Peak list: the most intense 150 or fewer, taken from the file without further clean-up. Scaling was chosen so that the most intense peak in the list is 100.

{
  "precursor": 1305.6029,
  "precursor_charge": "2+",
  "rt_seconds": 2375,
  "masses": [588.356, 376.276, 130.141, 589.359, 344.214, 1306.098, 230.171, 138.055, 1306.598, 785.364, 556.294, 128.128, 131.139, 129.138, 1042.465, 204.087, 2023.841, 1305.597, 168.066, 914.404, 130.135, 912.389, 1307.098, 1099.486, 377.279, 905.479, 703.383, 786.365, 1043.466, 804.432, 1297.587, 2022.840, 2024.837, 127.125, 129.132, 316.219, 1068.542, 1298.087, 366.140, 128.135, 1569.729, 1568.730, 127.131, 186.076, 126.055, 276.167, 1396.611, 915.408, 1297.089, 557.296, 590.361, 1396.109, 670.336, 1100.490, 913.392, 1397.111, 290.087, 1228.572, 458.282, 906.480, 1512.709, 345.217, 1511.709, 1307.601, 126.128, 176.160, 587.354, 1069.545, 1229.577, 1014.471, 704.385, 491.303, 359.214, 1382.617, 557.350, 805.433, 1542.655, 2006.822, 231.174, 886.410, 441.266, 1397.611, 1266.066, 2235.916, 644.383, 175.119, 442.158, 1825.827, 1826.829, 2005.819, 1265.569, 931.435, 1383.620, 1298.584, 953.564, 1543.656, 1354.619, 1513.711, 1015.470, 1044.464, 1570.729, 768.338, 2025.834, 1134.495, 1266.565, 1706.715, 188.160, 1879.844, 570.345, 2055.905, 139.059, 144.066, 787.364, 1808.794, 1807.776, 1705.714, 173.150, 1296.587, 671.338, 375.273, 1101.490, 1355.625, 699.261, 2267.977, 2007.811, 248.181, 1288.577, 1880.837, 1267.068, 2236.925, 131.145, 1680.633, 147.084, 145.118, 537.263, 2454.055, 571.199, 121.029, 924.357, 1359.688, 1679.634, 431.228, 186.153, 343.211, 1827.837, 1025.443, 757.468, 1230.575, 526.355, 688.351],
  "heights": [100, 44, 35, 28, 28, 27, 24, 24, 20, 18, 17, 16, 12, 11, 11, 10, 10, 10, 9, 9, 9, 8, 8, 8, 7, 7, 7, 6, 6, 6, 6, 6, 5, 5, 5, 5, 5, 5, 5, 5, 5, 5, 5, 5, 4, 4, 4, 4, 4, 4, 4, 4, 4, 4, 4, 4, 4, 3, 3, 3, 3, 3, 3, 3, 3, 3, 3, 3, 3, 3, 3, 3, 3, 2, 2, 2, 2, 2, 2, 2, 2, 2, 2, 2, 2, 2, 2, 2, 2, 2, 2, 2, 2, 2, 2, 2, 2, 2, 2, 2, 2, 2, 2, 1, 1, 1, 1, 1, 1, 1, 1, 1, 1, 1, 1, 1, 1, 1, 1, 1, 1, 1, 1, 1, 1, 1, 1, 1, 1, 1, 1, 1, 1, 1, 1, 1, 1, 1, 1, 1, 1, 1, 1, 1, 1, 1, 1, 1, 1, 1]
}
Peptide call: (+229.16)-NPDNDEQGPWC(+57.02)YTTDPDK(+229.16) (confident)
Modified residues: a TMT 6/10/11-plex tag on the N-terminus, carbamidomethylation on C11 and a TMT 6/10/11-plex tag on K18; Theoretical neutral mass: 2609.1746 Da; Mass error: +6.4 ppm; Bonds covered: 16 of 17; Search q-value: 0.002; From protein: Plasminogen (Plg, P20918); Species: Mus musculus; Order taken from the database: P9-W10
Fragment annotation: 376.276 -> y1+; 491.303 -> y2+; 588.356 -> y3+; 703.383 -> y4+; 804.432 -> y5+; 905.479 -> y6+; 1068.542 -> y7+; 1228.572 -> y8+; 1511.709 -> y10+; 1568.730 -> y11+; 1825.827 -> y13+; 344.214 -> b1+; 441.266 -> b2+; 556.294 -> b3+; 670.336 -> b4+; 785.364 -> b5+; 914.404 -> b6+; 1042.465 -> b7+; 1099.486 -> b8+; 1382.617 -> b10+; 1542.655 -> b11+; 1705.714 -> b12+; 2022.840 -> b15+; 570.345 -> y3-H2O+; 768.338 -> b5-NH3+; 1025.443 -> b7-NH3+; 2005.819 -> b15-NH3+; 316.219 -> a1+; 886.410 -> a6+; 1014.471 -> a7+; 1354.619 -> a10+; 1296.587 -> prec-H2O++; 1297.089 -> prec-NH3++; 1305.597 -> prec++; 442.158 -> internal PDND; 571.199 -> internal PDNDE; 699.261 -> internal PDNDEQ; 230.171 -> cleaved tag; 126.128 -> tag reporter; 127.125 -> tag reporter; 127.131 -> tag reporter; 128.128 -> tag reporter; 128.135 -> tag reporter; 129.132 -> tag reporter; 129.138 -> tag reporter; 130.135 -> tag reporter; 130.141 -> tag reporter; 131.139 -> tag reporter; 131.145 -> tag reporter; 231.174 -> cleaved tag isotope; 345.217 -> b1+ isotope; 377.279 -> y1+ isotope; 557.296 -> b3+ isotope; 589.359 -> y3+ isotope; 590.361 -> y3+ 2nd isotope; 671.338 -> b4+ isotope; 704.385 -> y4+ isotope; 786.365 -> b5+ isotope; 787.364 -> b5+ 2nd isotope; 805.433 -> y5+ isotope; 906.480 -> y6+ isotope; 915.408 -> b6+ isotope; 1015.470 -> a7+ isotope; 1043.466 -> b7+ isotope; 1044.464 -> b7+ 2nd isotope; 1069.545 -> y7+ isotope; 1100.490 -> b8+ isotope; 1101.490 -> b8+ 2nd isotope; 1229.577 -> y8+ isotope; 1230.575 -> y8+ 2nd isotope; 1297.587 -> prec-NH3++ isotope; 1298.087 -> prec-NH3++ 2nd isotope; 1298.584 -> prec-NH3++ 3rd isotope; 1306.098 -> prec++ isotope; 1306.598 -> prec++ 2nd isotope; 1307.098 -> prec++ 3rd isotope; 1355.625 -> a10+ isotope; 1383.620 -> b10+ isotope; 1512.709 -> y10+ isotope; 1513.711 -> y10+ 2nd isotope; 1543.656 -> b11+ isotope; 1569.729 -> y11+ isotope; 1570.729 -> y11+ 2nd isotope; 1706.715 -> b12+ isotope; 1826.829 -> y13+ isotope; 1827.837 -> y13+ 2nd isotope; 2006.822 -> b15-NH3+ isotope; 2007.811 -> b15-NH3+ 2nd isotope; 2023.841 -> b15+ isotope; 2024.837 -> b15+ 2nd isotope; 2025.834 -> b15+ 3rd isotope

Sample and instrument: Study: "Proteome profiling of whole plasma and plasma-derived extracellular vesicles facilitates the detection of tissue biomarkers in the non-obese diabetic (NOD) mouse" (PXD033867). Sample from Mus musculus. The sample: strain: NOD; fraction: HiRIEF fraction 02. The digest was prepared with trypsin. The peptide ions were fragmented by HCD; the mass spectrometer was Q Exactive HF.